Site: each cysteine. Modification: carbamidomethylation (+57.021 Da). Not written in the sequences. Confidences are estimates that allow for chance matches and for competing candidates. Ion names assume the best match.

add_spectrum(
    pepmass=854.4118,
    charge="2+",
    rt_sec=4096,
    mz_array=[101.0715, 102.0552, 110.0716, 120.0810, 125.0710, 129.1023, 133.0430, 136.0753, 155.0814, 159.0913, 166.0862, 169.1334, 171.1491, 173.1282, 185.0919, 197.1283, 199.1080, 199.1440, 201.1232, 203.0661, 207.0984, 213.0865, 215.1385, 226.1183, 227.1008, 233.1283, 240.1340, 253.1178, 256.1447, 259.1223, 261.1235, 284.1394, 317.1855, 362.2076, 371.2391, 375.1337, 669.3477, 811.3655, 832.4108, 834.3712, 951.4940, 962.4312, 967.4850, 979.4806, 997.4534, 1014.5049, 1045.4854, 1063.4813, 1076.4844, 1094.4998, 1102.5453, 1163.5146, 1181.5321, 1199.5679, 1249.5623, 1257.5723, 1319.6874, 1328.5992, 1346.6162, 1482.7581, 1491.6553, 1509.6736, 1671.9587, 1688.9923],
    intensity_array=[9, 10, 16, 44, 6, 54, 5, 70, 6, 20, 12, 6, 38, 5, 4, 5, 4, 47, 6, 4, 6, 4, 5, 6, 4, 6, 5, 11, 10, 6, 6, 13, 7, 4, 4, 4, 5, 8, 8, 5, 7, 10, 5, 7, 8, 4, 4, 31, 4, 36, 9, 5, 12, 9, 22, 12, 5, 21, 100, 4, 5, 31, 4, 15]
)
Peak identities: 166.0862 is y1; 253.1178 is y2; 834.3712 is y6; 962.4312 is y7; 1063.4813 is y8; 1249.5623 is y9; 1346.6162 is y10; 1509.6736 is y11; 199.1440 is b2; 362.2076 is b3; 1328.5992 is y10-H2O; 1491.6553 is y11-H2O; 171.1491 is a2; 203.0661 is int(DS); 233.1283 is int(YP-CO); 256.1447 is int(PW-CO); 261.1235 is int(YP); 284.1394 is int(PW); 669.3477 is int(PWTQR); 832.4108 is int(PWTQRY); 101.0715 is imm. Q; 120.0810 is imm. F; 136.0753 is imm. Y; 159.0913 is imm. W
Best match: VVYPWTQRYFDSF
Confidence in the match: 0.99
Modifications: none
Chemical formula: C84H110N18O21
Precursor error: -0.1 ppm
Matched intensity: 61%
Measured neutral mass: 1706.809 Da
Order taken from the database: R8-D11

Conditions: The sample analysed here came from Mus musculus. Protease treatment was omitted before the peptides were measured. The experiment used Q Exactive as its mass spectrometer.